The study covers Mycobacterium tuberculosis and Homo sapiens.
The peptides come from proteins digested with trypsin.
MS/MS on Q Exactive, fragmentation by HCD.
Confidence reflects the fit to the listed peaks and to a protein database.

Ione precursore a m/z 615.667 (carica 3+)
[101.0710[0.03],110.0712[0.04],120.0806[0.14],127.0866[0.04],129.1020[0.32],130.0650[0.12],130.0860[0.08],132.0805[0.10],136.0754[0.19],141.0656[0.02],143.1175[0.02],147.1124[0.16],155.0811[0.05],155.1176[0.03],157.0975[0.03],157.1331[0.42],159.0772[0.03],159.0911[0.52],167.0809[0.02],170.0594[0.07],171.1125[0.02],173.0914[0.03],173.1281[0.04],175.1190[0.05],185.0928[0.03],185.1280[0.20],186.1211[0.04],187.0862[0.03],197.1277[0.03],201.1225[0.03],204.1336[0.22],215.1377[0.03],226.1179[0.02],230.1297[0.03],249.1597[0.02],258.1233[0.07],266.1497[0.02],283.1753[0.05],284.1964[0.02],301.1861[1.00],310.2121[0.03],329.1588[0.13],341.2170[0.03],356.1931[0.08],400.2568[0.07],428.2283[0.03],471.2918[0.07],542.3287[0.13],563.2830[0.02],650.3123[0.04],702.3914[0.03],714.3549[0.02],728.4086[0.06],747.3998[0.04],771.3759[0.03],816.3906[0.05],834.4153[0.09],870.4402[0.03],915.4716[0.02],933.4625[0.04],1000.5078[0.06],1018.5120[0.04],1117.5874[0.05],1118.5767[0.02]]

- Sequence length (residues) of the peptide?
  A total of 18 residues.

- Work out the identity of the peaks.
  y1 +K 147.1124, y2 +G 204.1336, y3 +P 301.1861, y4 +V 400.2568, y5 +A 471.2918, y6 +A 542.3287, y7 +W 728.4086, b2 +AI 185.1280, b3 +V 284.1964, b4 +G 341.2170, b7 +YKD 747.3998, b10 +SPS 1018.5120, b11 +V 1117.5874, y1-H2O 129.1020, y1-NH3 130.0860, y2-H2O 186.1211, y3-H2O 283.1753, y7-NH3++ 356.1931, b10-H2O 1000.5078, a2 157.1331, internal PG-CO 127.0866, internal AV-CO 143.1175, internal PG 155.0811, internal VG 157.0975, internal SP-H2O 167.0809, internal AV 171.1125, internal SP 185.0928, internal VP 197.1277, internal WA-CO 230.1297, internal WA 258.1233, internal WAA 329.1588, internal VWAA 428.2283, imm Y 136.0754, imm W 159.0911

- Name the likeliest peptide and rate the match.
  AIVGYKDSPSVWAAVPGK [0.99]

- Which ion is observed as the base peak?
  Peak m/z 301.1861 -> y3: the last 3 residues (PGK), charge 1+.

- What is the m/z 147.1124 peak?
  You are looking at y1 at m/z 147.1124, which corresponds to the last residue (K), charge 1+.

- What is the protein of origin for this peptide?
  Profilin-1 (PFN1, P07737, Homo sapiens), residues 21 to 38.